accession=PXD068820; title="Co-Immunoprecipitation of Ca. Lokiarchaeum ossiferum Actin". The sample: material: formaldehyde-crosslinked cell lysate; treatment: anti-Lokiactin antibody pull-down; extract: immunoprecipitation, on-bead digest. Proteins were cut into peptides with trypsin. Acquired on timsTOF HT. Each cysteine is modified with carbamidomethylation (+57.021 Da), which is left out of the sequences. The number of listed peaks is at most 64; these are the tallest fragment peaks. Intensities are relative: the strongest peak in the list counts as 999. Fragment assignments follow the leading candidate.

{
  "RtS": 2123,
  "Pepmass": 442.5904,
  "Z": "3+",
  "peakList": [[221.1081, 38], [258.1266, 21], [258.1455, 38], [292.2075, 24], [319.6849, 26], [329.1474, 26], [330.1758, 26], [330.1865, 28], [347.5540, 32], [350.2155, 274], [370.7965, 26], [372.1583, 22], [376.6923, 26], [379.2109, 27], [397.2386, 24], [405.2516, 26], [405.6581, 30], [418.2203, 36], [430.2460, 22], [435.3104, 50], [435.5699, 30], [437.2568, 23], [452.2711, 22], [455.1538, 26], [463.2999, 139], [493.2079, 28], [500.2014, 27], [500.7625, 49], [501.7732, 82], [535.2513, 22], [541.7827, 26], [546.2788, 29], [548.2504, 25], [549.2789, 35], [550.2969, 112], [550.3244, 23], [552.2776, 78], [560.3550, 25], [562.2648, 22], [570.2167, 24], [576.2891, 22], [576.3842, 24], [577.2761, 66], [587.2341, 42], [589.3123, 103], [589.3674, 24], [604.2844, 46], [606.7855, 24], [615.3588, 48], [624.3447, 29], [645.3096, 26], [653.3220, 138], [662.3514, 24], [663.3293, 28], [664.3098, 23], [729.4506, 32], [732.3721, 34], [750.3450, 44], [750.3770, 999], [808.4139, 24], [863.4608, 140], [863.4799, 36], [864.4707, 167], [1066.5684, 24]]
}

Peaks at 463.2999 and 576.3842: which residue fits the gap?
Gap 113.0843: leucine or isoleucine (L/I), residue mass 113.0841.

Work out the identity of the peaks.
552.2776 [y4], 653.3220 [y5], 750.3770 [y6], 863.4608 [y7], 500.7625 [y8++], 550.2969 [y9++], 463.2999 [b4], 576.3842 [b5], 535.2513 [y4-NH3], 732.3721 [y6-H2O], 541.7827 [y9-NH3++], 350.2155 [int IVH]

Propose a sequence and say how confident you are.
#1 IIVHIPTNQYK (firm, 99%)

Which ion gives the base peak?
The peak at m/z 750.3770 comes from y6, that is, the last 6 residues (PTNQYK), charge 1+.

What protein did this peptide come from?
Uncharacterized protein (NEF87_000728, A0ABY6HLQ2), residues 279 to 289.